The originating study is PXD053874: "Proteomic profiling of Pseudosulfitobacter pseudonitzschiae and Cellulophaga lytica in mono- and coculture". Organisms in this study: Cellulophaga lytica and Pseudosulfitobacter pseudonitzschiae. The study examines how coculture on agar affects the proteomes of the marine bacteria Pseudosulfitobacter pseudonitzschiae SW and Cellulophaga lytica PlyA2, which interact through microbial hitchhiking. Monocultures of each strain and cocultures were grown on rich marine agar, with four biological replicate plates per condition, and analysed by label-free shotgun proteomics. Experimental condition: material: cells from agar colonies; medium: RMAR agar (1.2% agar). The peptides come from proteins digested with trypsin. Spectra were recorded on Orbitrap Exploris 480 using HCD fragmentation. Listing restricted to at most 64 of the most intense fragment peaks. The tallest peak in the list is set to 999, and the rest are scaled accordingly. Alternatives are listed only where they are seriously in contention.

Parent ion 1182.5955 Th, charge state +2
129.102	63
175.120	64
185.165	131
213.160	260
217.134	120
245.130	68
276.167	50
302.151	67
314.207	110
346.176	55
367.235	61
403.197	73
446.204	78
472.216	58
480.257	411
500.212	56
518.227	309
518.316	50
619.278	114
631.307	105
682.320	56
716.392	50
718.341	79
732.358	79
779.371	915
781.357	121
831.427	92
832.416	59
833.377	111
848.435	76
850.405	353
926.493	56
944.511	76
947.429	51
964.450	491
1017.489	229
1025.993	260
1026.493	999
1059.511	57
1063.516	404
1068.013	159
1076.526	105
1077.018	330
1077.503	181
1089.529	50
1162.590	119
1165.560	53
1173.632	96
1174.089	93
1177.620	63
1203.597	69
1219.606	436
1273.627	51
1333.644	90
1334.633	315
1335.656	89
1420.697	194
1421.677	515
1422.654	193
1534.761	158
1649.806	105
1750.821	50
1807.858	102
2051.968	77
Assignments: 175.120 (y1) | 276.167 (y2) | 480.257 (y4) | 682.320 (y6) | 779.371 (y7) | 850.405 (y8) | 964.450 (y9) | 1063.516 (y10) | 1162.590 (y11) | 1219.606 (y12) | 1333.644 (y13) | 1420.697 (y14) | 1025.993 (y20++) | 1076.526 (y21++) | 213.160 (b2) | 314.207 (b3) | 716.392 (b7) | 831.427 (b8) | 944.511 (b9) | 833.377 (y8-NH3) | 947.429 (y9-NH3) | 1017.489 (y20-NH3++) | 1068.013 (y21-NH3++) | 926.493 (b9-H2O) | 185.165 (a2) | 1174.089 (precursor-NH3++) | 217.134 (PF-CO internal) | 245.130 (PF internal) | 302.151 (PFG internal) | 346.176 (TPF internal) | 403.197 (TPFG internal) | 518.227 (PFGTD internal) | 631.307 (PFGTDI internal)
Peptide: LVTPFGTDISNGVVNAPSDGFTR
Est. probability: 99%
PTMs: none | Precursor mass error: +0.3 ppm | Intensity explained: 58% | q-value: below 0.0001 | Protein: TonB-dependent receptor plug (Celly_0667, F0RBA0) | Position in protein: 593-615 | Protein's organism: Cellulophaga lytica